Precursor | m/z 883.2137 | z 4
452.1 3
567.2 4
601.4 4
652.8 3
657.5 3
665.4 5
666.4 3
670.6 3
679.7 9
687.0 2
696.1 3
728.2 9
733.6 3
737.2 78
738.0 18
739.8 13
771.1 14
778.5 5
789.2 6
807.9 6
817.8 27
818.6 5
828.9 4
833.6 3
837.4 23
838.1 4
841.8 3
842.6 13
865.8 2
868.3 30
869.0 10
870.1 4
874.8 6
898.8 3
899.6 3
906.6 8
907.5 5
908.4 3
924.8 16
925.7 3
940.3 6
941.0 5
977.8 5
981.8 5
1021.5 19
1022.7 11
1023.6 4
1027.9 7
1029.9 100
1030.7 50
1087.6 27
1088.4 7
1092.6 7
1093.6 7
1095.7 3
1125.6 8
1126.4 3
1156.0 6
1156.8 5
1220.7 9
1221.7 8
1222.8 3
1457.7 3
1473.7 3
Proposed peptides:
- [TMT6plex]-QFC[Carbamidomethyl]LQN[Deamidated]AQHDPLLTGVSSSTNPFRPQK[TMT6plex] | medium, 65%
- [TMT6plex]-QFC[Carbamidomethyl]LQ[Deamidated]NAQHDPLLTGVSSSTNPFRPQK[TMT6plex] | very low, 25%
- [TMT6plex]-Q[Deamidated]FC[Carbamidomethyl]LQNAQHDPLLTGVSSSTNPFRPQK[TMT6plex] | very low, 5%
The peaks do not settle the modification site.
Neutral mass: 3528.826 Da
Labelled peaks (best match): {"y3": 601.4, "b3": 665.4, "b9++": 679.7, "b10++": 737.2, "y19+++": 771.1, "b4": 778.5, "y13++": 817.8, "y21+++": 837.4, "y14++": 868.3, "b5": 906.6, "b5 isotope": 907.5, "y15++": 924.8, "b6": 1021.5, "b6 isotope": 1022.7, "y17++": 1029.9, "y18++": 1087.6, "b7": 1092.6, "b8": 1220.7, "b8 isotope": 1221.7}

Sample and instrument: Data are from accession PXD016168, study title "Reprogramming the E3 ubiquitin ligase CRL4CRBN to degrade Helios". Species of origin: Homo sapiens. Sample conditions: run type: fraction series; strain: Jurkat; material: cells; health: T-cell acute lymphoblastic leukemia cell line; time: 4 hours; tmt channels: vehicle (DMSO) x3, ALV1 1 µM, ALV2 1 µM; fraction: 13. Digestion enzyme: trypsin. The instrument in this experiment was Orbitrap Fusion Lumos; ions were fragmented by CID. Fragment masses are of low resolution, good to about 0.5 m/z.